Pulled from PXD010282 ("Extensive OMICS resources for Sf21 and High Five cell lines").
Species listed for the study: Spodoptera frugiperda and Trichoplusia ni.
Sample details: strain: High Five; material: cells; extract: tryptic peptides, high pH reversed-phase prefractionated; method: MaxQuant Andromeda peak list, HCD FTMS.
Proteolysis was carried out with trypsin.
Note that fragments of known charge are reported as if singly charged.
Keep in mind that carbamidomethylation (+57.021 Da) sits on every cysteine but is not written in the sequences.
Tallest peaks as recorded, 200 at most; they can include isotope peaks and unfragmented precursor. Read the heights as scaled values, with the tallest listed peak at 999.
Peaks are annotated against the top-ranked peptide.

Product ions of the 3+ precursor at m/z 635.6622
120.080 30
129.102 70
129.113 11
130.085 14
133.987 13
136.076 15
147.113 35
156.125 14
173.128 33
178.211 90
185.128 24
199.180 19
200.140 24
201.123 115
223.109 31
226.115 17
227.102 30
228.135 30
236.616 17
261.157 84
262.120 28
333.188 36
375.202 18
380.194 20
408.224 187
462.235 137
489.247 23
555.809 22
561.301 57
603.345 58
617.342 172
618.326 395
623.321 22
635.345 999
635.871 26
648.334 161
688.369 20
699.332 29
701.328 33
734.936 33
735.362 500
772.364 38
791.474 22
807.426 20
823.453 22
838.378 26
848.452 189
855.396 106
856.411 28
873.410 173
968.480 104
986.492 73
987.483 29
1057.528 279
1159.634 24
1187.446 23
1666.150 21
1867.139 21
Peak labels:
  333.188 y3+ +ASR
  462.235 y4+ +E
  561.301 y5+ +V
  648.334 y6+ +S
  735.362 y7+ +S
  848.452 y8+ +L
  701.328 b6+
  772.364 b7+ +A
  873.410 b8+ +T
  986.492 b9+ +I
  1057.528 b10+ +A
  855.396 b8-H2O+
  968.480 b9-H2O+
  223.109 a2+
  173.128 int(LS-CO)
  185.128 int(LA)
  201.123 int(LS)
  129.113 Imm-R
  136.076 Imm-Y
Peptide call: SYEAHLATIALSSVEASR (99%)
Elemental formula: C82H133N23O29; Matched intensity: 43%; Bonds covered: 10 of 17; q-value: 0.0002; Precursor neutral mass: 1903.965 Da